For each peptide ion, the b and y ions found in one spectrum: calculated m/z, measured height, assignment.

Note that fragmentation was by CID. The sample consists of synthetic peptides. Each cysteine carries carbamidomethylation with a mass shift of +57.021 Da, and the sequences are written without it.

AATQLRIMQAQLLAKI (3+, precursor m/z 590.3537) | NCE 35
166.1206	0.1 [y(3)²⁺]
244.1292	0.8 [b(3)]
260.1969	3.7 [y(2)]
279.2047	0.3 [y(5)²⁺]
321.1901	0.4 [b(6)²⁺]
331.2340	3.7 [y(3)]
343.2340	0.8 [y(6)²⁺]
372.1878	0.6 [b(4)]
377.7321	0.6 [b(7)²⁺]
378.7525	0.8 [y(7)²⁺]
443.2524	4.5 [b(8)²⁺]
444.3181	4.9 [y(4)]
485.2718	2.0 [b(5)]
507.2817	5.0 [b(9)²⁺]
508.3021	2.7 [y(9)²⁺]
557.4021	5.0 [y(5)]
564.8441	9.3 [y(10)²⁺]
606.8295	4.4 [b(11)²⁺]
641.3729	2.4 [b(6)]
642.8947	3.3 [y(11)²⁺]
663.3715	7.5 [b(12)²⁺]
685.4607	3.0 [y(6)]
699.4367	8.6 [y(12)²⁺]
719.9136	14.4 [b(13)²⁺]
754.4570	3.4 [b(7)]
755.4321	94.9 [b(14)²⁺]
756.4978	19.0 [y(7)]
763.4660	7.5 [y(13)²⁺]
813.9898	9.6 [y(14)²⁺]
819.4796	100.0 [b(15)²⁺]
849.5084	1.1 [y(15)²⁺]
884.5564	3.4 [y(8)]
885.4975	2.8 [b(8)]
1013.5561	1.0 [b(9)]
1015.5969	0.8 [y(9)]
1084.5931	0.6 [b(10)]
1128.6809	0.2 [y(10)]
1212.6517	0.6 [b(11)]
1325.7358	0.3 [b(12)]
1438.8198	0.5 [b(13)]
1509.8569	0.3 [b(14)]

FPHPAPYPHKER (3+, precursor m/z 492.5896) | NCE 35
175.1190	2.8 [y(1)]
240.1237	0.6 [b(4)²⁺]
245.1284	5.7 [b(2)]
275.6423	0.6 [b(5)²⁺]
285.1613	1.6 [y(4)²⁺]
304.1616	1.8 [y(2)]
324.1686	1.2 [b(6)²⁺]
333.6877	13.2 [y(5)²⁺]
382.1874	14.7 [b(3)]
405.7003	69.9 [b(7)²⁺]
415.2194	2.8 [y(6)²⁺]
432.2565	9.6 [y(3)]
454.2267	1.8 [b(8)²⁺]
463.7458	25.5 [y(7)²⁺]
499.2643	12.5 [y(8)²⁺]
522.7562	2.4 [b(9)²⁺]
547.7907	100.0 [y(9)²⁺]
550.2772	2.7 [b(5)]
569.3154	5.9 [y(4)]
586.8036	2.0 [b(10)²⁺]
616.3202	17.2 [y(10)²⁺]
647.3300	1.1 [b(6)]
651.3250	3.9 [b(11)²⁺]
664.8466	4.6 [y(11)²⁺]
666.3682	10.9 [y(5)]
810.3933	3.7 [b(7)]
829.4315	1.3 [y(6)]
907.4461	0.1 [b(8)]
926.4843	4.0 [y(7)]
997.5214	1.5 [y(8)]
1094.5741	0.1 [y(9)]

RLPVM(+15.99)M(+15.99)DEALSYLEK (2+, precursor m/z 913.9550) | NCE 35
270.1924	2.8 [b(2)]
276.1554	13.4 [y(2)]
367.2452	7.9 [b(3)]
389.2395	32.6 [y(3)]
412.2316	3.1 [y(7)²⁺]
438.2093	14.5 [b(7)²⁺]
466.3136	13.2 [b(4)]
502.7306	13.0 [b(8)²⁺]
534.2664	19.0 [y(9)²⁺]
538.2492	27.8 [b(9)²⁺]
552.3028	40.1 [y(4)]
594.7912	40.3 [b(10)²⁺]
613.3490	17.4 [b(5)]
638.3073	52.2 [b(11)²⁺]
639.3348	54.8 [y(5)]
681.3018	32.0 [y(11)²⁺]
719.8389	45.8 [b(12)²⁺]
752.4189	45.8 [y(6)]
760.3844	10.3 [b(6)]
776.3809	55.1 [b(13)²⁺]
779.3624	15.4 [y(13)²⁺]
823.4560	65.4 [y(7)]
835.9044	17.2 [y(14)²⁺]
840.9022	72.3 [b(14)²⁺]
875.4114	95.7 [b(7)]
952.4986	100.0 [y(8)]
1004.4540	43.1 [b(8)]
1067.5255	6.0 [y(9)]
1075.4911	38.7 [b(9)]
1188.5752	53.4 [b(10)]
1214.5609	2.6 [y(10)]
1275.6072	63.2 [b(11)]
1361.5963	4.4 [y(11)]
1438.6705	83.9 [b(12)]
1460.6648	3.4 [y(12)]
1551.7545	61.2 [b(13)]
1557.7175	7.2 [y(13)]
1670.8015	2.5 [y(14)]
1680.7971	64.2 [b(14)]

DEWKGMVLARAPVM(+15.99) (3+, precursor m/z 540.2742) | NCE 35
166.0532	8.8 [y(1)]
245.0768	5.0 [b(2)]
265.1216	1.5 [y(2)]
280.1292	0.1 [b(4)²⁺]
295.1600	0.2 [y(5)²⁺]
330.6785	3.2 [y(6)²⁺]
362.1744	10.3 [y(3)]
431.1561	3.5 [b(3)]
433.2115	9.7 [y(4)]
436.7548	4.7 [y(8)²⁺]
502.2750	5.2 [y(9)²⁺]
515.7549	3.2 [b(9)²⁺]
530.7857	1.1 [y(10)²⁺]
559.2511	1.4 [b(4)]
589.3126	16.0 [y(5)]
593.8055	14.6 [b(10)²⁺]
594.8332	14.7 [y(11)²⁺]
616.2725	1.2 [b(5)]
629.3240	25.2 [b(11)²⁺]
660.3497	59.1 [y(6)]
677.8505	6.6 [b(12)²⁺]
687.8729	22.5 [y(12)²⁺]
727.3846	100.0 [b(13)²⁺]
747.3130	12.2 [b(6)]
752.3942	0.8 [y(13)²⁺]
773.4338	23.3 [y(7)]
846.3815	36.7 [b(7)]
872.5023	1.3 [y(8)]
959.4655	4.3 [b(8)]
1003.5427	0.1 [y(9)]
1030.5027	0.2 [b(9)]
1060.5642	0.1 [y(10)]
1186.6038	0.1 [b(10)]
1188.6592	0.1 [y(11)]
1257.6409	0.1 [b(11)]

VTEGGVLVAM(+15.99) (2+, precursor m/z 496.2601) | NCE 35
166.0532	13.3 [y(1)]
201.1234	6.6 [b(2)]
237.0903	19.4 [y(2)]
330.1660	0.9 [b(3)]
336.1588	10.4 [y(3)]
387.1874	4.2 [b(4)]
444.2089	3.4 [b(5)]
449.2428	84.8 [y(4)]
543.2773	100.0 [b(6)]
548.3112	2.2 [y(5)]
605.3327	7.6 [y(6)]
656.3614	12.1 [b(7)]
662.3542	2.8 [y(7)]
755.4298	26.8 [b(8)]
791.3968	16.8 [y(8)]
826.4669	26.0 [b(9)]
892.4445	0.3 [y(9)]